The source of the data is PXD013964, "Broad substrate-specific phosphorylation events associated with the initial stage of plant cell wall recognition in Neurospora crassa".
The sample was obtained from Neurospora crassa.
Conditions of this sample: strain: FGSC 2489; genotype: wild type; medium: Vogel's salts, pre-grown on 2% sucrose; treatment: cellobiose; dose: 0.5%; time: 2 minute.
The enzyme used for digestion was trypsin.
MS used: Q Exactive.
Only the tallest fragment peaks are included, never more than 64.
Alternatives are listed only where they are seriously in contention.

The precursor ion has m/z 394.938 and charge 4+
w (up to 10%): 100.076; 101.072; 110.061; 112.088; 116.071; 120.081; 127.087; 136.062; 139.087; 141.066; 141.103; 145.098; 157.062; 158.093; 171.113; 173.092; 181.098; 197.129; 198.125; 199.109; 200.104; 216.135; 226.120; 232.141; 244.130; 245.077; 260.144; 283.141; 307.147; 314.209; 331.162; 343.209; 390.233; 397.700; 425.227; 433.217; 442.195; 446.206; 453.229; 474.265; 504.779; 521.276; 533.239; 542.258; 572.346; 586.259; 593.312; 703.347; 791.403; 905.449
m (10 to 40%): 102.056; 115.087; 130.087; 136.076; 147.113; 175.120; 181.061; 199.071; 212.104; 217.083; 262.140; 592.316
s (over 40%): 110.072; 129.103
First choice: DESKDPNAQAMKDK, probability 99%
Formula: C63H105N19O26S
Calculated monoisotopic mass: 1575.7199 Da
Intensity explained: 46%
Cleavages seen: 8 of 13
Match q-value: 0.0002
From protein: Eukaryotic translation initiation factor 3 subunit G (eif3g, Q6MFP4)
Observed mass: 1575.723 Da
Marked peaks: 101.072 is imm(Q) | 102.056 is imm(E) | 129.103 is y1-H2O | 130.087 is y1-NH3 | 147.113 is y1 | 217.083 is a2 | 244.130 is y2-H2O | 245.077 is b2 | 262.140 is y2 | 283.141 is PNA internal | 331.162 is SKD internal | 390.233 is y3 | 442.195 is b4-H2O | 446.206 is AMKD internal | 453.229 is y8^2 | 521.276 is y4 | 592.316 is y5 | 703.347 is y6-NH3 | 791.403 is y7 | 905.449 is y8